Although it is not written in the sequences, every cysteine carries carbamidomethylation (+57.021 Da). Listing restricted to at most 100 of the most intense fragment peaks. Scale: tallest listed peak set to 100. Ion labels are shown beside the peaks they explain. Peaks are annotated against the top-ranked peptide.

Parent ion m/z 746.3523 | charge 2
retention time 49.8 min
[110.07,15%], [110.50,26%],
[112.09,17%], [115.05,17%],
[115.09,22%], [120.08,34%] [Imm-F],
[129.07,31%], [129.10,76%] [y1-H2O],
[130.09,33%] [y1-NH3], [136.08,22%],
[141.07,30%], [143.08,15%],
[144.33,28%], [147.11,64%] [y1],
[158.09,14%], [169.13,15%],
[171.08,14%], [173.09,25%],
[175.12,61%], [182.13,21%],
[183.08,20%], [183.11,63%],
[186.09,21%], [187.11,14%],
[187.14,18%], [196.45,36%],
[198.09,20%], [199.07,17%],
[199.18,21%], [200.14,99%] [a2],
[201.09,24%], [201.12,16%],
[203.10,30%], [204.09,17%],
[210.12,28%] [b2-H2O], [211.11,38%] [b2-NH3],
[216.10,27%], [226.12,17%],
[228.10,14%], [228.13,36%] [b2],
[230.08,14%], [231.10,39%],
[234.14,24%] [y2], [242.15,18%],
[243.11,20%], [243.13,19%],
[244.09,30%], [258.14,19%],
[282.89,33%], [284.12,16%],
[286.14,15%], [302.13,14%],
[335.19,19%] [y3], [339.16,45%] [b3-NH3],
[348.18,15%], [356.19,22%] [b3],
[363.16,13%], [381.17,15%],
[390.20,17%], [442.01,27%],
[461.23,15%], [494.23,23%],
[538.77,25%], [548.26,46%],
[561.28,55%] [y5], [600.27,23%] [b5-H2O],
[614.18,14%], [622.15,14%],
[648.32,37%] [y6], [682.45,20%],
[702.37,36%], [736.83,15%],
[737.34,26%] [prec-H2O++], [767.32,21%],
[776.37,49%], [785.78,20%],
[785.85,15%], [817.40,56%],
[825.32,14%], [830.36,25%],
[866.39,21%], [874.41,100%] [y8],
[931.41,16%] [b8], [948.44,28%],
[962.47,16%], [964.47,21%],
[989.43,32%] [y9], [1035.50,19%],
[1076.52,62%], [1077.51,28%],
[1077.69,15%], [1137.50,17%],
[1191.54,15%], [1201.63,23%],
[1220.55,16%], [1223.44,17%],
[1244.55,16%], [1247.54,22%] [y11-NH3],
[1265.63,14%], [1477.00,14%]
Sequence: QVQFDPESPETSK (prob. 99%)
Mods: none
Formula: C64H98N16O25
Matched intensity: 31%
Backbone bonds with an ion: 9 of 12
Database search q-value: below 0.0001

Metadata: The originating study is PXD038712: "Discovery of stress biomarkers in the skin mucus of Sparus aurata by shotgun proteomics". Species sampled: Sparus aurata. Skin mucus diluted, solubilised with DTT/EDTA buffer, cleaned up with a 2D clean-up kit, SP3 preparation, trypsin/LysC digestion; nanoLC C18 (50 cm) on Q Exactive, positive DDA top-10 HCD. Conditions of this sample: material: skin mucus; treatment: hypoxia. Proteolysis: trypsin. The peptides were measured on Q Exactive.